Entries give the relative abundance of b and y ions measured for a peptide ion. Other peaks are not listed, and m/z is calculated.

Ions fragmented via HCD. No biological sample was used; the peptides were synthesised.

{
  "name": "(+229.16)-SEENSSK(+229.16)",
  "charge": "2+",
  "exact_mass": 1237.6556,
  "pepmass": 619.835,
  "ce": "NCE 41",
  "MZ": [317.202, 376.276, 446.245, 463.308, 550.340, 575.287, 664.383, 689.330, 793.425, 863.394, 922.468],
  "intensity": [0.34, 1.00, 0.70, 0.28, 0.63, 0.64, 0.36, 0.71, 0.69, 0.24, 0.21],
  "label": ["b1", "y1", "b2", "y2", "y3", "b3", "y4", "b4", "y5", "b6", "y6"]
}

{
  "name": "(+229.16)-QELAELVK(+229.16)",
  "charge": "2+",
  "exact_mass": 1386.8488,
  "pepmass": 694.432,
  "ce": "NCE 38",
  "MZ": [358.229, 376.276, 475.344, 487.271, 588.428, 600.355, 671.393, 717.471, 788.508, 800.435, 901.592, 913.519, 1012.588, 1030.635],
  "intensity": [0.63, 1.00, 0.45, 0.86, 0.46, 0.52, 0.45, 0.31, 0.44, 0.75, 0.25, 0.51, 0.35, 0.30],
  "label": ["b1", "y1", "y2", "b2", "y3", "b3", "b4", "y4", "y5", "b5", "y6", "b6", "b7", "y7"]
}

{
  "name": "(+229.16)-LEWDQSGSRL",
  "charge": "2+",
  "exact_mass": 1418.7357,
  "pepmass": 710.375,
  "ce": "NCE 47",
  "MZ": [132.102, 288.203, 343.254, 375.235, 432.257, 472.297, 519.289, 644.828, 647.347, 658.376, 762.374, 773.403, 901.462, 948.453, 988.494, 1045.515, 1077.496],
  "intensity": [0.04, 0.09, 0.73, 0.05, 0.10, 1.00, 0.09, 0.02, 0.52, 0.20, 0.06, 0.67, 0.08, 0.07, 0.03, 0.02, 0.08],
  "label": ["y1", "y2", "b1", "y3", "y4", "b2", "y5", "b9 2+", "y6", "b3", "y7", "b4", "b5", "y8", "b6", "b7", "y9"]
}